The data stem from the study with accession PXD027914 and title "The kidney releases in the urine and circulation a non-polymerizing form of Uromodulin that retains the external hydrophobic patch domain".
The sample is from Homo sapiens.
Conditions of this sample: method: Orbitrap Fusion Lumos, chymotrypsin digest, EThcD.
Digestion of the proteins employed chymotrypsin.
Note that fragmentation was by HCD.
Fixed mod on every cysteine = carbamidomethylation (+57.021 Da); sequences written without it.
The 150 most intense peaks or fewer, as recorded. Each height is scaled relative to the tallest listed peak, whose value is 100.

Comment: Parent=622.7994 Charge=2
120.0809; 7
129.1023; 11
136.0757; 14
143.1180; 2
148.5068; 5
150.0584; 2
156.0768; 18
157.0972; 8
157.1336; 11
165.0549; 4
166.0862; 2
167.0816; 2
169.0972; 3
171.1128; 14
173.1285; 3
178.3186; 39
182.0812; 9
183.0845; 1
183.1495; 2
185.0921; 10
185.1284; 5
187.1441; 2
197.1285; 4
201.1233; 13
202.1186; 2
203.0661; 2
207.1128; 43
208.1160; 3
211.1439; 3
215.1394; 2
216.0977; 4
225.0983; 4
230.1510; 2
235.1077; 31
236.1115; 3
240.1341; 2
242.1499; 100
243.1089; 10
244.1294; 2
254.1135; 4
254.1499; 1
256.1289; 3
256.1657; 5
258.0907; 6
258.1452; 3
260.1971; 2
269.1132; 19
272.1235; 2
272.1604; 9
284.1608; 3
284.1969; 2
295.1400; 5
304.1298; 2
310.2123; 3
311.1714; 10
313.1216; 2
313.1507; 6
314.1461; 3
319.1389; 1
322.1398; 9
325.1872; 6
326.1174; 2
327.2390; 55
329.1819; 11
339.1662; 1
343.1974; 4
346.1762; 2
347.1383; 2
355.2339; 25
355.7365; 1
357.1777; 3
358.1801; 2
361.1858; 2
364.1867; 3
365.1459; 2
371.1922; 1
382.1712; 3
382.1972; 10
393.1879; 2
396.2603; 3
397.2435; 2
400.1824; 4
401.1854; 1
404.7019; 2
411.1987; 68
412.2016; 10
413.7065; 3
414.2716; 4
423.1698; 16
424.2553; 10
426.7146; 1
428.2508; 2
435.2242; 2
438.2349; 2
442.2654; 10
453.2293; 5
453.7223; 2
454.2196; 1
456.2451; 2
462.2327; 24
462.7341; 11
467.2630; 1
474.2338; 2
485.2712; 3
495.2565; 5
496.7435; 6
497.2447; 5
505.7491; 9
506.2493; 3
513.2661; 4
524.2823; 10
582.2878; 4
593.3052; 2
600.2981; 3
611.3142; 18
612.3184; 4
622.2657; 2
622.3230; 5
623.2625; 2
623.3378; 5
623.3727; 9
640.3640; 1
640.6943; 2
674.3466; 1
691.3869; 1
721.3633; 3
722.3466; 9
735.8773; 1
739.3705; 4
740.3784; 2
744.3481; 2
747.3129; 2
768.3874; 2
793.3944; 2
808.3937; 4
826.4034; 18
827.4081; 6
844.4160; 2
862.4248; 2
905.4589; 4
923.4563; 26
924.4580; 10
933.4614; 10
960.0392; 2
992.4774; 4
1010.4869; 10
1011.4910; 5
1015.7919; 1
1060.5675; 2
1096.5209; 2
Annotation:
156.08 → y1 +H
243.11 → y2 +S
314.15 → y3 +A
411.20 → y4 +P
524.28 → y5 +L
611.31 → y6 +S
739.37 → y7 +Q
826.40 → y8 +S
413.71 → y8 2+
923.46 → y9 +P
462.23 → y9 2+
1010.49 → y10 +S
505.75 → y10 2+
235.11 → b2 +SF
322.14 → b3 +S
225.10 → y2-H2O
393.19 → y4-H2O
593.31 → y6-H2O
721.36 → y7-H2O
722.35 → y7-NH3
361.19 → y7-H2O 2+
808.39 → y8-H2O
404.70 → y8-H2O 2+
453.23 → y9-H2O 2+
453.72 → y9-NH3 2+
992.48 → y10-H2O
496.74 → y10-H2O 2+
304.13 → b3-H2O
207.11 → a2
254.11 → internal SPS-H2O
256.13 → internal PAS
272.12 → internal SPS
295.14 → internal PSQ-H2O
311.17 → internal QSL-H2O
313.15 → internal PSQ
329.18 → internal QSL
400.18 → internal SPSQ
513.27 → internal PSQSL
120.08 → imm F
208.12 → a2 isotope
236.11 → b2 isotope
401.19 → internal SPSQ isotope
412.20 → y4 isotope
454.22 → y9-NH3 2+ isotope
462.73 → y9 2+ isotope
497.24 → y10-H2O 2+ isotope
506.25 → y10 2+ isotope
612.32 → y6 isotope
740.38 → y7 isotope
827.41 → y8 isotope
924.46 → y9 isotope
1011.49 → y10 isotope
Leading candidate: SFSPSQSLPASH, very strong, 99%
Mods: none; Molecular formula: C54H81N15O19; Theoretical neutral mass: 1243.5833 Da; Share of listed intensity explained: 44%; Cleavages seen: 10 of 11; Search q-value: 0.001; Protein's organism: Homo sapiens; Neutral mass: 1243.584 Da; Stretches of unproven order: S1-F2